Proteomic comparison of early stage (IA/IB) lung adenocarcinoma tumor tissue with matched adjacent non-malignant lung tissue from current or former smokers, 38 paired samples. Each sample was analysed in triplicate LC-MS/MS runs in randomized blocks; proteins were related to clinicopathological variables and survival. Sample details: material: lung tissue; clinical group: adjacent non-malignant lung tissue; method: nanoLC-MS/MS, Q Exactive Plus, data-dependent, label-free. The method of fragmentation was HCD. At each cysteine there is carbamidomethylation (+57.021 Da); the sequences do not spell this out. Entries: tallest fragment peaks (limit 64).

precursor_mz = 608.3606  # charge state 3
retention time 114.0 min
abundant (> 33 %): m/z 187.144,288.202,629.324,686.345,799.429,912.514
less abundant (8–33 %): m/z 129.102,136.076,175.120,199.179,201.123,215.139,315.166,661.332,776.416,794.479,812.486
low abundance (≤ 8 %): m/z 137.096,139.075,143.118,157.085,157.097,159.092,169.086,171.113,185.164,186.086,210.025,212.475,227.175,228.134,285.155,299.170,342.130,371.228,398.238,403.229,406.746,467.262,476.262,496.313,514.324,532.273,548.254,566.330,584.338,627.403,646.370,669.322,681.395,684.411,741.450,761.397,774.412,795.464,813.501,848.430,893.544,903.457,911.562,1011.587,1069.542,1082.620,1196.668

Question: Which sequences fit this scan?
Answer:
#1 TLLSVINAVILGPEDLR (prob. 99%)

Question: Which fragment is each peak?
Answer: y_6 at 686.345, y_7 at 799.429, a_2 at 187.144, y_2 at 288.202, y_8 at 912.514, y_5 at 629.324, b_2 at 215.139, b_8 at 812.486, y_5^2+ at 315.166, int LL-CO at 199.179, y_1 at 175.120, int LS at 201.123, b_8-H2O at 794.479, y_9 at 1011.587, y_6-NH3 at 669.322, b_7 at 741.450, b_5-H2O at 496.313, y_12-H2O^2+ at 646.370, int LL at 227.175, y_4 at 532.273, b_8-NH3 at 795.464, b_9-H2O at 893.544, int AV-CO at 143.118, int VINA at 398.238, y_3 at 403.229, b_5 at 514.324, int IN at 228.134, b_9 at 911.562, int INA at 299.170, b_6 at 627.403, y_11 at 1196.668, int NA at 186.086, int PED at 342.130, y_10 at 1082.620, int NAV at 285.155, int AV at 171.113

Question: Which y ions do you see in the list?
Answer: y1, y2, y3, y4, y5, y6, y7, y8, y9, y10 and y11.

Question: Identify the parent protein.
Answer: Inverted formin-2 (INF2, Q27J81), residues 196 to 212.

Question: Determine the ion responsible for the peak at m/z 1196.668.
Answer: At m/z 1196.668 the ion is y_11, which denotes the last 11 residues (NAVILGPEDLR), charge 1+.